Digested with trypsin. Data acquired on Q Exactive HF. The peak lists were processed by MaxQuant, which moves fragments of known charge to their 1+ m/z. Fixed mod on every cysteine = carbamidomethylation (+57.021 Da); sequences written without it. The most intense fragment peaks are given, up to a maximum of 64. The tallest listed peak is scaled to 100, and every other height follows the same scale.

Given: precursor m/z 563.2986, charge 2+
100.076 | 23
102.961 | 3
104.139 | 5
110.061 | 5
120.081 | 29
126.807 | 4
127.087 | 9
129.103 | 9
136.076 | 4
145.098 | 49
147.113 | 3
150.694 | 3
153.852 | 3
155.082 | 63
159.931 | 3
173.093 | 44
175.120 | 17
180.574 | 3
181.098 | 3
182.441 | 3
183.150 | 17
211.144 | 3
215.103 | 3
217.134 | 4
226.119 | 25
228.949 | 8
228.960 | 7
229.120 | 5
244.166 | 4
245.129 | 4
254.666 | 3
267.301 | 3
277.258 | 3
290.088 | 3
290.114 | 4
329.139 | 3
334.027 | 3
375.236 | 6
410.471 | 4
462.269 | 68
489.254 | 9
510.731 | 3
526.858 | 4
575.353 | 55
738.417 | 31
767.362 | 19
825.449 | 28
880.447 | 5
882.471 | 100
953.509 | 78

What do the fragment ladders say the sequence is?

The uncharged mass of the precursor at m/z 563.2986 (2+) is 1124.583 Da.

y ions, from the C-terminus, starting at water plus a proton (19.018):
y1 175.120: +156.102 = R
y3 375.236: +200.116 = a gap, perhaps L/I + S, or T + V
y4 462.269: +87.033 = S
y5 575.353: +113.084 = L/I
y6 738.417: +163.064 = Y
y7 825.449: +87.032 = S
y8 882.471: +57.022 = G
y9 953.509: +71.038 = A
Whole peptide (MH+) minus the last y ion: 172.08 = a gap, perhaps A + T

These steps get as far as <172.08>AGSYLS<200.116>R, leaving the gaps open. Each L may be isoleucine.

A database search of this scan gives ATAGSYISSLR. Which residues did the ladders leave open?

Gap 172.08 -> AT (172.085)
Gap 200.116 -> SL (200.116)
Peptide mass: 1124.583 Da (calculated).

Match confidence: 99%
Assignments: {"882.471": "y8+", "953.509": "y9+", "462.269": "y4+", "155.082": "b2-H2O+", "575.353": "y5+", "145.098": "a2+", "173.093": "b2+", "738.417": "y6+", "825.449": "y7+", "226.119": "b3-H2O+", "175.120": "y1+", "375.236": "y3+", "136.076": "Imm-Y"}